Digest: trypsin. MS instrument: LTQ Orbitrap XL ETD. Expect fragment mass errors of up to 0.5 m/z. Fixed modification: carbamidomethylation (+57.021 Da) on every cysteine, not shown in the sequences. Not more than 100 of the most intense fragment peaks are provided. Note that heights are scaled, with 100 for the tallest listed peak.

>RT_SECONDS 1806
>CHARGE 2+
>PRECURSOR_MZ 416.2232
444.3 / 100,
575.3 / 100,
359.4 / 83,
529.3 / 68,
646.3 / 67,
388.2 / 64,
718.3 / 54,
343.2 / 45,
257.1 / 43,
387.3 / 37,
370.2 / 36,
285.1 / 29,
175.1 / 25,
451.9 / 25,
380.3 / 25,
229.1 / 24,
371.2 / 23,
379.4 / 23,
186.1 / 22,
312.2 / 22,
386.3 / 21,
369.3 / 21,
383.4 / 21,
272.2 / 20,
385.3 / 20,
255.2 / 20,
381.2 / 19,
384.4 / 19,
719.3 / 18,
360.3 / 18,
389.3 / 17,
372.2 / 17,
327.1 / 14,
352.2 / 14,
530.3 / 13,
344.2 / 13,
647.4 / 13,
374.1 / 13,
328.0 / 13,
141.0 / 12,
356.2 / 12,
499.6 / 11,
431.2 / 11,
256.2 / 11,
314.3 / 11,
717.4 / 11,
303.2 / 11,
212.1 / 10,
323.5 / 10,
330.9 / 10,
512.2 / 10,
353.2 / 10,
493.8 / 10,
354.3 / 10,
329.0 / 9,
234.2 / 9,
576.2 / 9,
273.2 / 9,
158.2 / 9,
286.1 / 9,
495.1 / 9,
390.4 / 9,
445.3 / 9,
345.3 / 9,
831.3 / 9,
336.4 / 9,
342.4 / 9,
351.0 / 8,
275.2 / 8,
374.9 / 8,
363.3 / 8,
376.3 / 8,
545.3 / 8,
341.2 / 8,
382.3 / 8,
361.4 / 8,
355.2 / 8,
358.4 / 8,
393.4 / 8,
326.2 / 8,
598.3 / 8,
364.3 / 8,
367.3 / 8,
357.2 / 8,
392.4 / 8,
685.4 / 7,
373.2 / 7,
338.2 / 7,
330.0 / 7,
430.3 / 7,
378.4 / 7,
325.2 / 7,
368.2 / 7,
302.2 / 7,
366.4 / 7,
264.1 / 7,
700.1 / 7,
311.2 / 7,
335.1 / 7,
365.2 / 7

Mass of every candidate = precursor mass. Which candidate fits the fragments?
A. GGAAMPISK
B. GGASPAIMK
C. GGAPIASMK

Answer: A
The b and y ions that match come to 13 for A, 9 for B and 9 for C.

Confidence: very high, 99%
What each peak is: {"444.3": "y4", "575.3": "y5", "359.4": "y7 2+", "646.3": "y6", "257.1": "b4", "186.1": "b3", "647.4": "y6 M+1", "717.4": "y7", "234.2": "y2", "576.2": "y5 M+1", "158.2": "a3", "445.3": "y4 M+1", "598.3": "b7", "685.4": "b8"}